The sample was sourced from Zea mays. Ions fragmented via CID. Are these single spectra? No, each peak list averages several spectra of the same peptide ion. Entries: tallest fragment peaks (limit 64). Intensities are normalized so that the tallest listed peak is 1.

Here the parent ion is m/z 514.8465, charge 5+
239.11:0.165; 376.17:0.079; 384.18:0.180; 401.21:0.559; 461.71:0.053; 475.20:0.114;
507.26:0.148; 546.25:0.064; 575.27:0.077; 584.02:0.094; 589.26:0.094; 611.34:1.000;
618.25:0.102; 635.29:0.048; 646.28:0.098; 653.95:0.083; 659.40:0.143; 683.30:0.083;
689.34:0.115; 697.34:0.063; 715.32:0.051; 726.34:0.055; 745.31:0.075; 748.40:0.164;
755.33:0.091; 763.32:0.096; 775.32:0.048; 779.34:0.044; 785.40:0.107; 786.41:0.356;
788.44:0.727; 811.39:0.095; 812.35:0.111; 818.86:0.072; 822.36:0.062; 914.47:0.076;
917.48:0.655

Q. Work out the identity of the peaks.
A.
y3 +PER: 401.21
y5 +PL: 611.34
y6 +H: 748.40
y9^3 +ESW: 384.18
y11^2 +KD: 697.34
y13^2 +VE: 811.39
b2 +TH: 239.11
b3 +H: 376.17
b5 +QN: 618.25
b6 +H: 755.33
b7 +G: 812.35
b8^2 +H: 475.20
b10^2 +VE: 589.26
b13^2 +KDE: 775.32
b14^2 +S: 818.86
b14^3: 546.25
b16^3 +WH: 653.95
y7-NH3: 917.48

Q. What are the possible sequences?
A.
#1 THHQNHGHVEKDESWHPLPER	0.99

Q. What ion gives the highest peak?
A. m/z 611.34 is identified as y5, representing the last 5 residues (PLPER), charge 1+.

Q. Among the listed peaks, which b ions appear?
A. b2, b3, b5, b6, b7, b8, b10, b13, b14 and b16.